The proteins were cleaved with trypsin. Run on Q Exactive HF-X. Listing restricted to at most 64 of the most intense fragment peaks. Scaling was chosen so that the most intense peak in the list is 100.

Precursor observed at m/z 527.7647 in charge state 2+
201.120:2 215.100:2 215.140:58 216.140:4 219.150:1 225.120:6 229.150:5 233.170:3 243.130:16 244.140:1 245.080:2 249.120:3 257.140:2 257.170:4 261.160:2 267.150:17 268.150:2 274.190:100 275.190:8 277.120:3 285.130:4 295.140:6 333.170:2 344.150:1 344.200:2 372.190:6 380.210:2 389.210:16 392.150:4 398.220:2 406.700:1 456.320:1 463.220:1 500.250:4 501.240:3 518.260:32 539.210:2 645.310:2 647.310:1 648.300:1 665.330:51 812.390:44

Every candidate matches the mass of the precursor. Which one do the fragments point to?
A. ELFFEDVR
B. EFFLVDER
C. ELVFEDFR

Answer: A
How many b and y ions does each candidate match? 8 for A, 2 for B and 3 for C.

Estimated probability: 99%
Peak identities: {"a2+": 215.140, "b2-H2O+": 225.120, "b2+": 243.130, "internal LF": 261.160, "y2+": 274.190, "internal FE": 277.120, "y5++": 333.170, "b3-H2O+": 372.190, "y3+": 389.210, "y6++": 406.700, "y4-H2O+": 500.250, "y4-NH3+": 501.240, "y4+": 518.260, "y5-H2O+": 647.310, "b5-H2O+": 648.300, "y5+": 665.330, "y6+": 812.390}